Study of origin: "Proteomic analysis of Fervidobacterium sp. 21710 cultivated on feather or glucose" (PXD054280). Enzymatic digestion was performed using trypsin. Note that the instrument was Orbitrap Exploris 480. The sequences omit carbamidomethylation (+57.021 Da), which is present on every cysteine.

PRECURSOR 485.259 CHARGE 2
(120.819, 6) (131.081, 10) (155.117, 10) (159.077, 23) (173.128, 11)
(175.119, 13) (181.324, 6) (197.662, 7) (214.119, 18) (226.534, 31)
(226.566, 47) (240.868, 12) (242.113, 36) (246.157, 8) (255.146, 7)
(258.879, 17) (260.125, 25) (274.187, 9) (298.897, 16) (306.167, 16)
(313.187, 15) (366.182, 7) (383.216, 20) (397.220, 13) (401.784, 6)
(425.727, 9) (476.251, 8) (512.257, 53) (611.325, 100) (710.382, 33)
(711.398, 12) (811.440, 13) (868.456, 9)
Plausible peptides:
- TGTVVEHAR 99%
Mods: none
Chemical formula: C40H68N14O14
Calculated monoisotopic mass: 968.5039 Da
Cleavages seen: 8 of 8
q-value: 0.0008
Neutral mass: 968.503 Da
Specificity: one end was not made by the enzyme
Assigned peaks:
y1 175.119
y2 246.157
y3 383.216
y4 512.257
y5 611.325
y5^2+ 306.167
y7 811.440
y8 868.456
b2 159.077
b3 260.125
y7-H2O^2+ 397.220
y8-H2O^2+ 425.727
b3-H2O 242.113
a2 131.081
precursor-H2O^2+ 476.251